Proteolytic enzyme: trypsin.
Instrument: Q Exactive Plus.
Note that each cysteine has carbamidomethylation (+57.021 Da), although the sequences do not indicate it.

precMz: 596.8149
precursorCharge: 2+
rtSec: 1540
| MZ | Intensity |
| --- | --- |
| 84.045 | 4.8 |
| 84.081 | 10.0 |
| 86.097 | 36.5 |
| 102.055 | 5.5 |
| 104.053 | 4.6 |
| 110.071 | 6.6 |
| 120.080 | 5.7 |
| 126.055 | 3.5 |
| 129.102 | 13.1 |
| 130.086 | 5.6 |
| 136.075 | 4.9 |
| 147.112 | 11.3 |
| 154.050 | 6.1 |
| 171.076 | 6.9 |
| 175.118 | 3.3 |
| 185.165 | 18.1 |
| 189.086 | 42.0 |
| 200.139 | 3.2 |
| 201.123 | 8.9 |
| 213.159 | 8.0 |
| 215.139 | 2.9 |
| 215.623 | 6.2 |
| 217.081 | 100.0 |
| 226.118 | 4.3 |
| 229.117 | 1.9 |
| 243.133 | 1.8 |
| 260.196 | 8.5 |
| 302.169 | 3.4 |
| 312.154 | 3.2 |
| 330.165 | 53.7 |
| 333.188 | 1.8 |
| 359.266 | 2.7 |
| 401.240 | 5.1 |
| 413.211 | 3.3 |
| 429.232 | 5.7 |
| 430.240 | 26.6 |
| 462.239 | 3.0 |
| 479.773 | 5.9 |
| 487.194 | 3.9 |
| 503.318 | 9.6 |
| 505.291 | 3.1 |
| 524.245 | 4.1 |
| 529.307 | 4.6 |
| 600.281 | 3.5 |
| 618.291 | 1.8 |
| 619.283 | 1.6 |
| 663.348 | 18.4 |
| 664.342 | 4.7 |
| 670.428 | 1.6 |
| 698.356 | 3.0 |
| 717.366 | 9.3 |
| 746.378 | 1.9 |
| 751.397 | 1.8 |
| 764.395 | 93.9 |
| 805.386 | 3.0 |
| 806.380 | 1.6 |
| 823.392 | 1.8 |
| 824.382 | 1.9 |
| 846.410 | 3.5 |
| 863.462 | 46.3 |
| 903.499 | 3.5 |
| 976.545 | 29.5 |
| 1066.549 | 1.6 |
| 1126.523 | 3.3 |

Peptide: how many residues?
11 residues long.

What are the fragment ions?
* 147.112 = y1 +K
* 260.196 = y2 +L
* 359.266 = y3 +V
* 503.318 = y5 +GS
* 663.348 = y6 +C
* 764.395 = y7 +T
* 863.462 = y8 +V
* 976.545 = y9 +L
* 217.081 = b2 +SE
* 330.165 = b3 +L
* 429.232 = b4 +V
* 129.102 = y1-H2O
* 130.086 = y1-NH3
* 746.378 = y7-H2O
* 479.773 = y9-H2O²⁺
* 312.154 = b3-H2O
* 189.086 = a2
* 302.169 = a3
* 401.240 = a4
* 185.165 = int LV-CO
* 201.123 = int VT
* 213.159 = int LV
* 215.139 = int EL-CO
* 243.133 = int EL
* 84.045 = Imm-E-H2O
* 84.081 = Imm-K-NH3
* 86.097 = Imm-L/I
* 102.055 = Imm-E

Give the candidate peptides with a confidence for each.
SELVTCGSVLK
Confidence in the match: firm

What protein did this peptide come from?
MIR domain-containing protein (NEZAVI_LOCUS3667, A0A9P0GYY8), residues 24 to 34.

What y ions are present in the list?
y1, y2, y3, y5, y6, y7, y8 and y9.